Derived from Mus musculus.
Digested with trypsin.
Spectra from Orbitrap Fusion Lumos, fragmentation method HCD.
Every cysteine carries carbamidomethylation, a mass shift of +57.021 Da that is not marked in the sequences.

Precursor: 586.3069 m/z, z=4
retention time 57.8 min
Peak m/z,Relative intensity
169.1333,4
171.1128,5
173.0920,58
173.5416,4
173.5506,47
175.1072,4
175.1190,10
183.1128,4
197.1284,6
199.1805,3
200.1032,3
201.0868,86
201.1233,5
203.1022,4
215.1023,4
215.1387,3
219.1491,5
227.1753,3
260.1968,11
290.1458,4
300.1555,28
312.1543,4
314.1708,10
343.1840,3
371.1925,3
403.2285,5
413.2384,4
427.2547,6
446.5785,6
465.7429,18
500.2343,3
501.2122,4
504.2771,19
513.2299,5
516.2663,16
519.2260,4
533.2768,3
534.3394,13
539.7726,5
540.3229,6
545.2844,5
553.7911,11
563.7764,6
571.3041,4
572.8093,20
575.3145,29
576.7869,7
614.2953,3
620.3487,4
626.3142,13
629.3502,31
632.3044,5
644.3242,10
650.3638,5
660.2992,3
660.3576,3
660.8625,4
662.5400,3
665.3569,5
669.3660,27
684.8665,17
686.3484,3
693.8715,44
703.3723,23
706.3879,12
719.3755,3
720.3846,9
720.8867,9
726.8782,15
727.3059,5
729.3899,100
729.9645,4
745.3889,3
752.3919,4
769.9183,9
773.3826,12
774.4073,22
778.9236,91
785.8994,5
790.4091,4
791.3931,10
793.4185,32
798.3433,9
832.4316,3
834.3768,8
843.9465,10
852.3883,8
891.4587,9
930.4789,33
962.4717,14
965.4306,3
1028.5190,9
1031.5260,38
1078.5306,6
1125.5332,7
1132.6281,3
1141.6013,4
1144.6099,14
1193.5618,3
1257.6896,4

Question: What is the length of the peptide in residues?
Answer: Its length is 21 residues.

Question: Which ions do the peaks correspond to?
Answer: 260.1968 is y2; 719.3755 is y6; 790.4091 is y7; 891.4587 is y8; 1028.5190 is y9; 1141.6013 is y10; 571.3041 is y10²⁺; 669.3660 is y12²⁺; 446.5785 is y12³⁺; 726.8782 is y13²⁺; 173.0920 is b3²⁺; 644.3242 is b6; 791.3931 is b7; 660.3576 is y12-H2O²⁺; 513.2299 is b5-H2O; 626.3142 is b6-H2O; 773.3826 is b7-H2O; 660.8625 is y12-H2O²⁺ iso1

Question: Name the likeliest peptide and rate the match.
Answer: ESKADIFVDPVLHTACALDIK (almost certain)
Probable co-eluting peptide: AEVAELLTHSGDFLVR/3 at m/z 586.31, with 175.1190 is y1; 201.0868 is b2; 300.1555 is b3; 371.1925 is b4; 500.2343 is b5; 534.3394 is y4; 706.3879 is y6; 793.4185 is y7; 930.4789 is y8; 1031.5260 is y9; 1144.6099 is y10; 1257.6896 is y11